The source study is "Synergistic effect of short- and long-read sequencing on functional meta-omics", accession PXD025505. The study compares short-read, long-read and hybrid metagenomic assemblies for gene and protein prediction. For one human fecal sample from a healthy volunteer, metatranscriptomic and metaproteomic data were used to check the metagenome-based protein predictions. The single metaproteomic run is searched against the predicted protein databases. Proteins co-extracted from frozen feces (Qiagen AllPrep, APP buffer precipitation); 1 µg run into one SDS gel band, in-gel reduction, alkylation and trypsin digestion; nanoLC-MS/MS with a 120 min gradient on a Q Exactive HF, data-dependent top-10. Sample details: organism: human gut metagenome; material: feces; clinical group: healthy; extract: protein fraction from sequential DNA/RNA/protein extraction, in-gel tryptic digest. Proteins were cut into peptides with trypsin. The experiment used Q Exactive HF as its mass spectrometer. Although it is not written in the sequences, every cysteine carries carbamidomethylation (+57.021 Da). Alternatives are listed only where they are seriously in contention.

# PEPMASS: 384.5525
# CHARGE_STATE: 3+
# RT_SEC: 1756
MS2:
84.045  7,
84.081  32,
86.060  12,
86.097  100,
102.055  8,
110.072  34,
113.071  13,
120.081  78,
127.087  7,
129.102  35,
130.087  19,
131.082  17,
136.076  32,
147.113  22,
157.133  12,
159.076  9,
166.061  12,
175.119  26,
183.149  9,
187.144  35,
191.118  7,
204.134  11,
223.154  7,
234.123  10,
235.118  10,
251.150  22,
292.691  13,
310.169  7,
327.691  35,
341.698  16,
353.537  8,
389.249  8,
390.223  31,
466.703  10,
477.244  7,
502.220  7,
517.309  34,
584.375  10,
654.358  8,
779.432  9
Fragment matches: 147.113 (y1+), 204.134 (y2+), 341.698 (y6++), 779.432 (y7+), 390.223 (y7++), 159.076 (b2+), 129.102 (y1-H2O+), 130.087 (y1-NH3+), 131.082 (a2+), 477.244 (IPHE internal), 84.045 (imm E-H2O), 84.081 (imm K-NH3), 86.097 (imm L/I), 102.055 (imm E), 110.072 (imm H)
What it could be:
#1 GTTIPHEIVGK | 99%
PTMs: none; Calculated monoisotopic mass: 1150.6346 Da; Mass error: +0.9 ppm; Matched intensity: 45%; Bonds covered: 5 of 10; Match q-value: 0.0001; Neutral mass: 1150.636 Da; Residues whose order the peaks leave open: G1-T2, T3-I4, H6-V9